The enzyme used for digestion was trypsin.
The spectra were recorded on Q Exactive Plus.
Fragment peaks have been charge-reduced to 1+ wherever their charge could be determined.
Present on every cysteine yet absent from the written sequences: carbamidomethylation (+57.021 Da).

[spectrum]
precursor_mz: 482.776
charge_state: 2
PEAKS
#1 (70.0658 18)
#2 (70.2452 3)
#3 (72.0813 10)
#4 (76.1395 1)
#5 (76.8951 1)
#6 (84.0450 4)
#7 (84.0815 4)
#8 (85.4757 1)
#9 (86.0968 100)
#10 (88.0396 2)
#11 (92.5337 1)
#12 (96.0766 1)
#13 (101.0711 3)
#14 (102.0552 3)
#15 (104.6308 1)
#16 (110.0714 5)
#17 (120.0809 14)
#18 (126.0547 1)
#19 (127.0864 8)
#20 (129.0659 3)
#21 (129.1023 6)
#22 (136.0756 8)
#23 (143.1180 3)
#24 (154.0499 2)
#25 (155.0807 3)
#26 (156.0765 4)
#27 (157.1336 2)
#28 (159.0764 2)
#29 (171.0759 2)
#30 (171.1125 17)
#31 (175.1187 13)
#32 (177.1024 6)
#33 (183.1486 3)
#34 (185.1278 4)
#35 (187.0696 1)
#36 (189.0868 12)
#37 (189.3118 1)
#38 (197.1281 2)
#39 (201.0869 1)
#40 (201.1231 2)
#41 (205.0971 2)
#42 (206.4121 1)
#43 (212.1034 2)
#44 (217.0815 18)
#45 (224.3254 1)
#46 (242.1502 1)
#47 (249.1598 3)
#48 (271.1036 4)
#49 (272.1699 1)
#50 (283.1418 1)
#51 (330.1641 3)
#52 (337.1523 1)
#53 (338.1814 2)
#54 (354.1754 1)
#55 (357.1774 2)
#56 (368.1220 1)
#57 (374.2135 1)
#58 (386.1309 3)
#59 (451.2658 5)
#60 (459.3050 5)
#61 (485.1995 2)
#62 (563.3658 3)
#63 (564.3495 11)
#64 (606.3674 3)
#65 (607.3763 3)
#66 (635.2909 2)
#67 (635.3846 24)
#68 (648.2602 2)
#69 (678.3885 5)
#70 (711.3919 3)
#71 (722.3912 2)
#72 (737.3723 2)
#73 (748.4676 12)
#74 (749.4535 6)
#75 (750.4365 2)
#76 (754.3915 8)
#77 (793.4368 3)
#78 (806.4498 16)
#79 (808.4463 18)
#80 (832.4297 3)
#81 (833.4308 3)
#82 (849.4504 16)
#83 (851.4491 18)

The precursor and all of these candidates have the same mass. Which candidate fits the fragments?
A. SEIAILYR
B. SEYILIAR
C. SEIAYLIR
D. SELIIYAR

Candidate A, SEIAILYR. Counting the matched b and y ions gives 8 for A, 3 for B, 6 for C and 5 for D.

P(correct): 0.99
Peaks accounted for:
imm. E-H2O 84.0450
imm. L/I 86.0968
imm. E 102.0552
imm. Y 136.0756
int. IA-CO 157.1336
y1 175.1187
int. IA 185.1278
a2 189.0868
b2 217.0815
b3 330.1641
y2 338.1814
y3 451.2658
y4 564.3495
y5 635.3846
y6 748.4676